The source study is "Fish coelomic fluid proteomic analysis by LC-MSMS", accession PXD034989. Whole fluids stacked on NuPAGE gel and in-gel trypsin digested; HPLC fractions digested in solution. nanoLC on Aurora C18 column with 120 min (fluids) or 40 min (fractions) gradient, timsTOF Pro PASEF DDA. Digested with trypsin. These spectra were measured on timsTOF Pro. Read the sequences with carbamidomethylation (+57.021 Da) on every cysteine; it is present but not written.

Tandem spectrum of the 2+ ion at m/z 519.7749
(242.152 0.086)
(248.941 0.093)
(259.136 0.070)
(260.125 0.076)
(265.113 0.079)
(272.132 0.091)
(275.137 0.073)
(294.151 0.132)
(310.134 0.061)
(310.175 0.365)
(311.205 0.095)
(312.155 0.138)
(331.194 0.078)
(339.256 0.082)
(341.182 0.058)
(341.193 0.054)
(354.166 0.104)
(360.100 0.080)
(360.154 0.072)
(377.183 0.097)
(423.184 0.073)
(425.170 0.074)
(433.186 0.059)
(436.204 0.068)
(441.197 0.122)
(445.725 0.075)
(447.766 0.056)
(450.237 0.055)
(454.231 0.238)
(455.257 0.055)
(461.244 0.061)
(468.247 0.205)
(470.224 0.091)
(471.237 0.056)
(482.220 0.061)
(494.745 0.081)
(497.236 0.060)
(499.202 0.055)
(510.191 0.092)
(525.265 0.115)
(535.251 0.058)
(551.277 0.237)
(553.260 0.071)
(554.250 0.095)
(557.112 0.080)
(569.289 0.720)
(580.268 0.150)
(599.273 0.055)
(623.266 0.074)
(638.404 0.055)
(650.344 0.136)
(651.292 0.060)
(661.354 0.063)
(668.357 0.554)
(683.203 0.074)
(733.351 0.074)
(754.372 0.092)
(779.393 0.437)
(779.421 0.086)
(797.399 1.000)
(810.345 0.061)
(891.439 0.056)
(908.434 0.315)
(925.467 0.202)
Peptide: LQEVTGTYK, confident
PTMs: none; Chemical formula: C46H75N11O16; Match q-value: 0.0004; Order not fixed by the main ion series: G6-T7, Y8-K9
Peak annotations:
(242.152 0.086) "b2"
(248.941 0.093) "unknown"
(259.136 0.070) "unknown"
(260.125 0.076) "int(TGT)"
(265.113 0.079) "unknown"
(272.132 0.091) "unknown"
(275.137 0.073) "unknown"
(294.151 0.132) "unknown"
(310.134 0.061) "unknown"
(310.175 0.365) "y2"
(311.205 0.095) "unknown"
(312.155 0.138) "unknown"
(331.194 0.078) "unknown"
(339.256 0.082) "unknown"
(341.182 0.058) "unknown"
(341.193 0.054) "unknown"
(354.166 0.104) "b3-NH3"
(360.100 0.080) "unknown"
(360.154 0.072) "unknown"
(377.183 0.097) "unknown"
(423.184 0.073) "int(TGTY)"
(425.170 0.074) "unknown"
(433.186 0.059) "unknown"
(436.204 0.068) "unknown"
(441.197 0.122) "unknown"
(445.725 0.075) "unknown"
(447.766 0.056) "unknown"
(450.237 0.055) "y4-H2O"
(454.231 0.238) "y8-H2O^2"
(455.257 0.055) "unknown"
(461.244 0.061) "unknown"
(468.247 0.205) "y4"
(470.224 0.091) "unknown"
(471.237 0.056) "unknown"
(482.220 0.061) "unknown"
(494.745 0.081) "unknown"
(497.236 0.060) "unknown"
(499.202 0.055) "unknown"
(510.191 0.092) "unknown"
(525.265 0.115) "unknown"
(535.251 0.058) "unknown"
(551.277 0.237) "y5-H2O"
(553.260 0.071) "unknown"
(554.250 0.095) "unknown"
(557.112 0.080) "unknown"
(569.289 0.720) "y5"
(580.268 0.150) "unknown"
(599.273 0.055) "unknown"
(623.266 0.074) "unknown"
(638.404 0.055) "unknown"
(650.344 0.136) "y6-H2O"
(651.292 0.060) "unknown"
(661.354 0.063) "unknown"
(668.357 0.554) "y6"
(683.203 0.074) "unknown"
(733.351 0.074) "unknown"
(754.372 0.092) "unknown"
(779.393 0.437) "y7-H2O"
(779.421 0.086) "unknown"
(797.399 1.000) "y7"
(810.345 0.061) "unknown"
(891.439 0.056) "unknown"
(908.434 0.315) "y8-NH3"
(925.467 0.202) "y8"